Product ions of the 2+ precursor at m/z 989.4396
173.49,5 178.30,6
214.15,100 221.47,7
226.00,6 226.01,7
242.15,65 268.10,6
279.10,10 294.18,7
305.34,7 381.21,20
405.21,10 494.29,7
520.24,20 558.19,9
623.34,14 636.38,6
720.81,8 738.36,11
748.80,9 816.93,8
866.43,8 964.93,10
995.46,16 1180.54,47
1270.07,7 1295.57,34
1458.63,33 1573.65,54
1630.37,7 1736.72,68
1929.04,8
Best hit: [Carbamidomethyl]-ALYDYDGQEQDELSFK
Certainty: 65%
What each peak is: y2 at 294.18 | y3 at 381.21 | y4 at 494.29 | y5 at 623.34 | y6 at 738.36 | y7 at 866.43 | y8 at 995.46 | y10 at 1180.54 | y11 at 1295.57 | y12 at 1458.63 | y13 at 1573.65 | y14 at 1736.72 | b2 at 242.15 | b3 at 405.21 | b4 at 520.24 | y12-H2O++ at 720.81 | a2 at 214.15 | YD internal at 279.10

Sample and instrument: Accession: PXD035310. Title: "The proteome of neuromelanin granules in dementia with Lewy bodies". The sample analysed here came from Homo sapiens. The peptides result from digestion with trypsin. Instrument: Orbitrap Fusion Lumos, HCD.